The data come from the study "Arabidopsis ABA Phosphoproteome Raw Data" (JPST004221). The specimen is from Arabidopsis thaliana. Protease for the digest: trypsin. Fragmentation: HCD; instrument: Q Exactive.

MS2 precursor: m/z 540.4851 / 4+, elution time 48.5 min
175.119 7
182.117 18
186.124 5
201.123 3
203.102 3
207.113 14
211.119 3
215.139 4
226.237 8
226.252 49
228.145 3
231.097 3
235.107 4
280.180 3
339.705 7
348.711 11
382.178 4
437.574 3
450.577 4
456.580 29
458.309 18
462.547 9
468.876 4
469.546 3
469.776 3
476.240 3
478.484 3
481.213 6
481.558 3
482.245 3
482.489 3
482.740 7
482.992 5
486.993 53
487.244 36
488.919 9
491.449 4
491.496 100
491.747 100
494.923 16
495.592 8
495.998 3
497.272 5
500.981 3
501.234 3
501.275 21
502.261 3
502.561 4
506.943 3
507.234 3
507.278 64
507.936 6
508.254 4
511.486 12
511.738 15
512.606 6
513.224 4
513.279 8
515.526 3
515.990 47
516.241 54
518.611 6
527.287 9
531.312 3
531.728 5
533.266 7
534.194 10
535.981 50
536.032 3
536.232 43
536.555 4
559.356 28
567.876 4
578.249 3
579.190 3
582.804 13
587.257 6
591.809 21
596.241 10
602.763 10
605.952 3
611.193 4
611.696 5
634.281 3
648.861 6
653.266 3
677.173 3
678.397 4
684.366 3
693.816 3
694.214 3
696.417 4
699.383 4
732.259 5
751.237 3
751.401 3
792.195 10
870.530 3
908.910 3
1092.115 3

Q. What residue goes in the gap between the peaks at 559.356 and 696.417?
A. The gap amounts to 137.061; the matching residue is histidine (H) at residue mass 137.059.

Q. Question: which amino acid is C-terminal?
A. Arginine, i.e. R.

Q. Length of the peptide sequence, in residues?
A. 18 amino acid residues.

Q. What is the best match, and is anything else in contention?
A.
* ARS[+79.9663]S[+79.9663]DDGKEDIEHTGILR (prob. 99%)

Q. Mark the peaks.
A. 175.119: y1; 458.309: y4; 559.356: y5; 280.180: y5^2; 696.417: y6; 348.711: y6^2; 469.776: y8^2; 527.287: y9^2; 591.809: y10^2; 437.574: y11^3; 684.366: y12^2; 456.580: y12^3; 494.923: y13^3; 533.266: y14^3; 228.145: b2; 677.173: b5; 792.195: b6; 611.193: b10^2; 732.259: b12^2; 534.194: b13^3; 567.876: b14^3; 339.705: y6-H2O^2; 582.804: y10-H2O^2; 211.119: b2-NH3; 579.190: b5-H3PO4; 694.214: b6-H3PO4; 751.237: b7-H3PO4; 515.990: p-H3PO4^4; 535.981: p-H2O^4; 536.232: p-NH3^4; 516.241: p-H3PO4^4 iso1; 611.696: b10^2 iso1